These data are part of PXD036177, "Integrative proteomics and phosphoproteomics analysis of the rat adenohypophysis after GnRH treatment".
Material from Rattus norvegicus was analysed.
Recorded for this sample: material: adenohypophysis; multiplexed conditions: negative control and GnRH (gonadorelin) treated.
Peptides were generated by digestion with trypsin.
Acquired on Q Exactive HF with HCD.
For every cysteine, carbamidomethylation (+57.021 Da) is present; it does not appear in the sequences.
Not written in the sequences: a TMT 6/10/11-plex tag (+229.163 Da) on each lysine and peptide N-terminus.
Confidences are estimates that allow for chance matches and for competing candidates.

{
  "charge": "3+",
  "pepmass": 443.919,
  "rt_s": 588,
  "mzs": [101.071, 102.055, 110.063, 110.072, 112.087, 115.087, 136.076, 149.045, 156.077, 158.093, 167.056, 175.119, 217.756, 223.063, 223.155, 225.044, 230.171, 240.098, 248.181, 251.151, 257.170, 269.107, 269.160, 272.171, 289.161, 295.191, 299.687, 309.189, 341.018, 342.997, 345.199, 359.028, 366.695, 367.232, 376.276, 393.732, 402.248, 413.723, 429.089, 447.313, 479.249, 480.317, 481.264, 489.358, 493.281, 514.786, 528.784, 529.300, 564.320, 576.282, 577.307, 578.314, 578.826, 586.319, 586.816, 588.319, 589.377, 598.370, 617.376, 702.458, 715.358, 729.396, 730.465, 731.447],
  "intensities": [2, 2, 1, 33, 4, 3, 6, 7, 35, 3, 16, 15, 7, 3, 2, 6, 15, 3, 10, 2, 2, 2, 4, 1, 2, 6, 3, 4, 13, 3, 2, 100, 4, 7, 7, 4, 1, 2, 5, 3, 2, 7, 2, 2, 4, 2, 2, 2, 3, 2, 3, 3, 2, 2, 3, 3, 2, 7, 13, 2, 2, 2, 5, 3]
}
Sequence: DSSGRPQVVR - probable
Mods: only the fixed ones
Chemical formula: C52[13C]4H97N18[15N]O18
Monoisotopic mass: 1328.7364 Da
Precursor neutral mass: 1328.735 Da
Residues whose order the peaks leave open: S2-G4, P6-Q7
Explained peaks:
  175.119 y1+ +R
  598.370 y5+
  299.687 y5++
  493.281 y9++
  345.199 b1+ +D
  576.282 b4+ +SSG
  366.695 b5++ +R
  479.249 b7++ +PQ
  528.784 b8++ +V
  578.314 b9++ +V
  158.093 y1-NH3+
  715.358 b5-NH3+
  101.071 Imm-Q
  112.087 Imm-R-NH3
  230.171 whole tag